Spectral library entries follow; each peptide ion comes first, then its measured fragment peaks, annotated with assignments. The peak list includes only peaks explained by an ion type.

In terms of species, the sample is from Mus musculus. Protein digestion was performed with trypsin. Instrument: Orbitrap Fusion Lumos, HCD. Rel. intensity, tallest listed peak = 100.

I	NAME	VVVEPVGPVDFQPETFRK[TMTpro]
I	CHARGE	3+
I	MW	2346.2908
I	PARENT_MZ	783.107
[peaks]
120.081 <8.2> imm. F
155.082 <13.6> internal-GP
169.134 <49.2> internal-PV-28
171.149 <61.0> a2
197.128 <15.8> internal-PV
199.144 <98.1> b2
201.123 <12.1> internal-VE-28
227.102 <5.7> internal-EP
229.118 <24.0> internal-VE
254.149 <22.3> internal-PVG
298.212 <21.7> b3
305.214 <14.7> whole tag
312.155 <12.2> internal-PVD
326.171 <11.5> internal-VEP
328.186 <12.3> internal-VVE
369.177 <12.5> internal-GPVD
427.255 <7.1> b4
451.320 <74.7> y1
541.321 <17.4> y6^2
565.299 <17.5> internal-PVGPVD
678.885 <46.7> y8^2
727.884 <5.1> y9-17^2
736.399 <43.6> y9^2
785.932 <19.1> y10^2
834.459 <53.7> y11^2
854.454 <7.8> y12-17^2
862.968 <100.0> y12^2
912.505 <28.8> y13^2
961.029 <60.2> y14^2
1016.543 <7.4> y15-18^2
1064.607 <9.8> y6-17
1081.634 <42.5> y6
1209.683 <8.0> y7
1356.756 <15.9> y8
1471.791 <8.9> y9
END
Confidence: 99%

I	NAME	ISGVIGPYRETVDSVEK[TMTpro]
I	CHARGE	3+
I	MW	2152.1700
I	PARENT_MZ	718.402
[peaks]
136.076 <7.3> imm. Y
173.128 <19.1> a2
183.113 <7.2> b2-18
201.123 <28.0> b2
240.135 <56.0> b3-18
244.129 <27.2> internal-SGV
258.145 <33.4> b3
281.681 <6.7> y2-18^2
305.215 <43.9> whole tag
329.219 <61.1> a4
357.214 <37.3> b4
451.321 <90.3> y1
562.353 <19.1> y2-18
580.364 <100.0> y2
679.432 <12.4> y3
766.469 <27.7> y4
813.939 <28.4> y11^2
833.447 <8.6> y12-18^2
842.449 <71.2> y12^2
881.490 <17.9> y5
889.985 <8.1> y13-18^2
898.991 <66.0> y13^2
977.034 <19.6> y15^2
1011.541 <8.4> y16-18^2
1020.548 <20.2> y16^2
1387.722 <10.7> b13
END
Confidence: 99%